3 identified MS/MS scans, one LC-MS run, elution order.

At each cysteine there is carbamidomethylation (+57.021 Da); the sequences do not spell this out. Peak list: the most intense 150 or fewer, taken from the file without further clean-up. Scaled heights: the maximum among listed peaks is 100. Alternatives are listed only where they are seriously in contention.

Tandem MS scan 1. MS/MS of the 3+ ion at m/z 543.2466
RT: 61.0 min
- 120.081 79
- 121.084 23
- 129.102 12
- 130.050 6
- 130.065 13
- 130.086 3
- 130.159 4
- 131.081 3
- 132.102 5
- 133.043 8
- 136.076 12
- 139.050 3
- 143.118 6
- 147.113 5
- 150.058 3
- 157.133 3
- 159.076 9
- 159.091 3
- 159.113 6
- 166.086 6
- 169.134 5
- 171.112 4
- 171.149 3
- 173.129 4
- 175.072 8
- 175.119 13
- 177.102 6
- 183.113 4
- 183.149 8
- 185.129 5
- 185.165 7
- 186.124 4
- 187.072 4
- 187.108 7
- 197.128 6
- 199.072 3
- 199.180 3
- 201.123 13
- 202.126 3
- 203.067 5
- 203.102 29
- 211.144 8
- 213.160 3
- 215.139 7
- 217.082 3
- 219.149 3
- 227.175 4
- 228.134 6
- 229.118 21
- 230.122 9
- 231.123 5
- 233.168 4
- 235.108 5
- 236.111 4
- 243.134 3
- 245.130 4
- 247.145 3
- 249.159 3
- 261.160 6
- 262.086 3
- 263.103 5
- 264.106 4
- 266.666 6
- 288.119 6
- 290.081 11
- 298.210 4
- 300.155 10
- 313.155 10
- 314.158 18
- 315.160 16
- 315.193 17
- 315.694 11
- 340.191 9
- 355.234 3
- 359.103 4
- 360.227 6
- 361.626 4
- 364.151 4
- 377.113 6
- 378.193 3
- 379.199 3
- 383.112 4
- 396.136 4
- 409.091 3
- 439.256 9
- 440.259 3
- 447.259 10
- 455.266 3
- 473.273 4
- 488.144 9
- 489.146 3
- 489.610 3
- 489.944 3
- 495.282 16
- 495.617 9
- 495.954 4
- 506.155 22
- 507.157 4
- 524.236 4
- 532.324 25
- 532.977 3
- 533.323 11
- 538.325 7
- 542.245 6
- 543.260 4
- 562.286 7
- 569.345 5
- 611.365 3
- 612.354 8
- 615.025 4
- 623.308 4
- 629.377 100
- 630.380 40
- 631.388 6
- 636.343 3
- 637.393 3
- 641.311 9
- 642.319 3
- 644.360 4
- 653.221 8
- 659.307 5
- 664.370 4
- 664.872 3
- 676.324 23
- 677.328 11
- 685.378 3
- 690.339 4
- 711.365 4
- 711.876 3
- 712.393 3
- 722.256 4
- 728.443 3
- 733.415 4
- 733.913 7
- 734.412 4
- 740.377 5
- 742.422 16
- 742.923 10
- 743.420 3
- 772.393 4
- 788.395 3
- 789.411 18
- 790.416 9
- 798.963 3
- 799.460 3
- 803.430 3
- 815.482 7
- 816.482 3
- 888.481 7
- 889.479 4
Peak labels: 175.119 y1, 532.324 y4, 266.666 y4^2+, 629.377 y5, 315.193 y5^2+, 728.443 y6, 815.482 y7, 290.081 b2, 377.113 b3, 506.155 b4, 653.221 b5, 612.354 y5-17, 359.103 b3-18, 488.144 b4-18, 133.043 a1, 262.086 a2, 364.151 internal-SEF, 455.266 internal-PPFL, 120.081 imm F, 315.694 y5^2+ iso1, 489.146 b4-18 iso1, 507.157 b4 iso1, 533.323 y4 iso1, 630.380 y5 iso1, 631.388 y5 iso2, 816.482 y7 iso1
Peptide: CESEFCSVPPFLR [very strong]
Modified residues: only the fixed ones | Precursor error: +0.6 ppm | Backbone bonds with an ion: 9 of 12 | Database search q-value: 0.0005 | Order taken from the database: C1-E2, P10-L12

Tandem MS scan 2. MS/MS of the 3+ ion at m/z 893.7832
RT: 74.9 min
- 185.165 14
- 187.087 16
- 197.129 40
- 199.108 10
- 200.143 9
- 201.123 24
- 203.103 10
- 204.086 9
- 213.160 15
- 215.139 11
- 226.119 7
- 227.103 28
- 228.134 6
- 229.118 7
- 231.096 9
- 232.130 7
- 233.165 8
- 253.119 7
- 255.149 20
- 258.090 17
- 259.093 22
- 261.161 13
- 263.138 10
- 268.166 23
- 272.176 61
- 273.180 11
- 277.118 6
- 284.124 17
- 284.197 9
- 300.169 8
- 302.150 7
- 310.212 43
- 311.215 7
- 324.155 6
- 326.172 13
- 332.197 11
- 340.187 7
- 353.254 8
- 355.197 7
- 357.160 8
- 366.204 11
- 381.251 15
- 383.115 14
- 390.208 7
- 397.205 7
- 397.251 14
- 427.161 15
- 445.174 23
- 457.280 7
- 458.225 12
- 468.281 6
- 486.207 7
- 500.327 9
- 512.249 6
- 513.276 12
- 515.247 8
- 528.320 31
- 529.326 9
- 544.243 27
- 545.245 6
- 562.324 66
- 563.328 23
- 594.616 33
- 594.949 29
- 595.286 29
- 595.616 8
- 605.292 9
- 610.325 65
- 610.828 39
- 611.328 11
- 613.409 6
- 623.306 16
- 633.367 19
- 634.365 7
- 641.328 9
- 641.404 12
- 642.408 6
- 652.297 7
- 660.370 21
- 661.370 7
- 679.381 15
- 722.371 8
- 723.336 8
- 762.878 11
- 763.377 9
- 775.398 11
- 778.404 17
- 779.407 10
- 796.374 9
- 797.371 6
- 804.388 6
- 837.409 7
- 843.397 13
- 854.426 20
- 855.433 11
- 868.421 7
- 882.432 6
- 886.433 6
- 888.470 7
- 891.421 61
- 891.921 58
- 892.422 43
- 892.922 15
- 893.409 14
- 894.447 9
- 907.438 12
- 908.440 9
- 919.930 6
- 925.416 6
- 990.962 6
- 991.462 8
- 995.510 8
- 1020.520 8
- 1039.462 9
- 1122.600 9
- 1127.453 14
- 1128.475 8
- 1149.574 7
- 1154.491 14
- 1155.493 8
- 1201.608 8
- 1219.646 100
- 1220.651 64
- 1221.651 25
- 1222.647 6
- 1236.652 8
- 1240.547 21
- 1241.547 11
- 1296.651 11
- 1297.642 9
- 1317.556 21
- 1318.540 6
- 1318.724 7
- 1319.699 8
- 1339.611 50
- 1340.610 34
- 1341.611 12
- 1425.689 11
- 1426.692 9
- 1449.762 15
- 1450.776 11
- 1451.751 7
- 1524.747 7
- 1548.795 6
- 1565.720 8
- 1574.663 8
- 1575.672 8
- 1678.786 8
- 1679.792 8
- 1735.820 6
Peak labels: 660.370 y6, 775.398 y7, 888.470 y8, 513.276 y9^2+, 1122.600 y10, 1219.646 y11, 610.325 y11^2+, 1318.724 y12, 1449.762 y13, 259.093 b2, 445.174 b3, 427.161 b3-18, 231.096 a2, 610.828 y11^2+ iso1, 611.328 y11^2+ iso2, 661.370 y6 iso1, 1220.651 y11 iso1, 1221.651 y11 iso2, 1222.647 y11 iso3, 1450.776 y13 iso1
Peptide: EEWISNTVTAVMVPPHIDGSEIVR [strong]
Modified residues: none | Precursor error: -3.6 ppm | Backbone bonds with an ion: 10 of 23 | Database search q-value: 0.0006 | Order taken from the database: I4-V11, G19-R24

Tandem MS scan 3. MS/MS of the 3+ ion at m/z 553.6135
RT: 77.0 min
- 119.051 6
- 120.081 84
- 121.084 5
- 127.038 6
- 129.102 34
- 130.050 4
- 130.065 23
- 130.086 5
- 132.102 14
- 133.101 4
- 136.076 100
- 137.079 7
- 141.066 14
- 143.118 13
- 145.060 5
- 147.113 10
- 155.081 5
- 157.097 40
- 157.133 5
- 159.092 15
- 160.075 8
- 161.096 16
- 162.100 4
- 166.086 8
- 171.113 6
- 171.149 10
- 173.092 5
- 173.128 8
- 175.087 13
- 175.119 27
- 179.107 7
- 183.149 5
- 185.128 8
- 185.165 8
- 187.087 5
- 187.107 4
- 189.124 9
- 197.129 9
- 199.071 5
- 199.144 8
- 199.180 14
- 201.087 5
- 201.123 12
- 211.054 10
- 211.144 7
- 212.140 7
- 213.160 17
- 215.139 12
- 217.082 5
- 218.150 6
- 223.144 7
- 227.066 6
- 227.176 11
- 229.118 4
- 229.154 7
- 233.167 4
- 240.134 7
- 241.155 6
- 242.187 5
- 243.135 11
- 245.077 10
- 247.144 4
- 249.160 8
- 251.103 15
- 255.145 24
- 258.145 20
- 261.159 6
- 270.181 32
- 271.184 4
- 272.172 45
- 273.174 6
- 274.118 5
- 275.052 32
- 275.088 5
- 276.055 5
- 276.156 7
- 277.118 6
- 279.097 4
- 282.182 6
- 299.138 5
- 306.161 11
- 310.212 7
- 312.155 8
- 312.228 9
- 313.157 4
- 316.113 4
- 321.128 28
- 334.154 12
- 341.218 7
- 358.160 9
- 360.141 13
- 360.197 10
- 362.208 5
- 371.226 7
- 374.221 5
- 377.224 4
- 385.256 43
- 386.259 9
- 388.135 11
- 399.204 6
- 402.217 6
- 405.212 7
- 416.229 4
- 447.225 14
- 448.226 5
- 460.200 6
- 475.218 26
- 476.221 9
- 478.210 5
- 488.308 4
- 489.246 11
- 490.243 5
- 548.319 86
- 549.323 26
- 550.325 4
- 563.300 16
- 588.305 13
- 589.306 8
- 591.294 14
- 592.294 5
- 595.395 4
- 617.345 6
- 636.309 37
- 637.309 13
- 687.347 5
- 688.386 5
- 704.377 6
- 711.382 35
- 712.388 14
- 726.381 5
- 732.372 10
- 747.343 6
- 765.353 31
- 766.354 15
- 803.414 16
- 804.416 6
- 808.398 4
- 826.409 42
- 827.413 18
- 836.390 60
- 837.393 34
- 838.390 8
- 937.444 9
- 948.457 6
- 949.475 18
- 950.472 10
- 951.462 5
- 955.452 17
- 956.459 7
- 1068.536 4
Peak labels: 175.119 y1, 272.172 y2, 385.256 y3, 548.319 y4, 711.382 y5, 826.409 y6, 955.452 y7, 1068.536 y8, 334.154 b2, 478.210 b4, 591.294 b5, 704.377 b6, 255.145 y2-17, 808.398 y6-18, 937.444 y7-18, 460.200 b4-18, 306.161 a2, 563.300 a5, 240.134 internal-SGL-18, 258.145 internal-SGL, 358.160 internal-LED, 371.226 internal-SGLL, 120.081 imm F, 136.076 imm Y, 159.092 imm W, 121.084 imm F iso1, 137.079 imm Y iso1, 273.174 y2 iso1, 386.259 y3 iso1, 549.323 y4 iso1, 550.325 y4 iso2, 592.294 b5 iso1, 712.388 y5 iso1, 827.413 y6 iso1, 956.459 y7 iso1
Peptide: FWSGLLEDYYLPR [very strong]
Modified residues: none | Precursor error: +2.8 ppm | Backbone bonds with an ion: 10 of 12 | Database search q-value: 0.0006 | Order taken from the database: F1-W2, S3-G4

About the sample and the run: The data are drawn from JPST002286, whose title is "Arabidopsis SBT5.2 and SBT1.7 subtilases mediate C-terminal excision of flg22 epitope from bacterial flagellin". Conditions of this sample: organism: Arabidopsis thaliana; strain: Columbia; material: leaf apoplastic fluid; genotype: wild type; extract: Lys-C/trypsin digest. Enzymatic digestion was performed using trypsin. Spectra were recorded on Q Exactive using HCD fragmentation.